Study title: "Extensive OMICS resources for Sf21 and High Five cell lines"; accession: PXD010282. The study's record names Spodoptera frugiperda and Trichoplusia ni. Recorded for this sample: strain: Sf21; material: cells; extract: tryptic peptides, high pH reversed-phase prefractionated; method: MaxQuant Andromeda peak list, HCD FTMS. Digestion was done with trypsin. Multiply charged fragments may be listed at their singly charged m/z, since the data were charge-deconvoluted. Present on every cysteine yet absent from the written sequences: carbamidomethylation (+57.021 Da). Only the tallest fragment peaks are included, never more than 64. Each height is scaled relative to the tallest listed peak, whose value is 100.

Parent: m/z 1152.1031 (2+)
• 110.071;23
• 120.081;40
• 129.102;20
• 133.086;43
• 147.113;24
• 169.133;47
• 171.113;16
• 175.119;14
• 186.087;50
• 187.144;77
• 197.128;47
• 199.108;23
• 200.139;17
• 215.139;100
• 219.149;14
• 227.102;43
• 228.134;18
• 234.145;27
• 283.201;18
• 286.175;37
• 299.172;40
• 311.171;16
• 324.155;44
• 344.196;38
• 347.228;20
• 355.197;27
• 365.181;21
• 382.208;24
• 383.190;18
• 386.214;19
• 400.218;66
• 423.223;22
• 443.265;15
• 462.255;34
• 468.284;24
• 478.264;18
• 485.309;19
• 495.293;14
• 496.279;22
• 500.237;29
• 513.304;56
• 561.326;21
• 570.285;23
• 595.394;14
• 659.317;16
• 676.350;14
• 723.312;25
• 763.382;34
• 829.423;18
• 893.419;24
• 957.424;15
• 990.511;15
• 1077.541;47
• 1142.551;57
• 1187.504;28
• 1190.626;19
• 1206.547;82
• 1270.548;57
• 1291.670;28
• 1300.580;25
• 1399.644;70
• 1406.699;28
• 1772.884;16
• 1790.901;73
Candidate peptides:
#1 TLANLPSSLDTLSNLSDVDLSK, probability 0.99
Theoretical neutral mass: 2302.1904 Da
Matched intensity: 52%
Cleavages seen: 16 of 21
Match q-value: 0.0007
Order not shown by the fragments: T1-L2, P6-L9, N14-L15
Peak identities: {"b2": 215.139, "a2": 187.144, "y17": 1790.901, "b4": 400.218, "b5": 513.304, "int(AN)": 186.087, "b2-H2O": 197.128, "y10": 1077.541, "int(LAN)": 299.172, "b3": 286.175, "y4": 462.255, "y7": 763.382, "int(PSSLD)": 500.237, "y12": 1291.670, "y13": 1406.699, "y2": 234.145, "y1": 147.113, "b4-H2O": 382.208, "b5-NH3": 496.279, "y5": 561.326, "y1-H2O": 129.102, "y3": 347.228, "y11": 1190.626, "a5": 485.309, "b4-NH3": 383.190, "int(NL)": 228.134, "int(NL-CO)": 200.139, "y17-H2O": 1772.884, "y9": 990.511, "b5-H2O": 495.293, "y6": 676.350}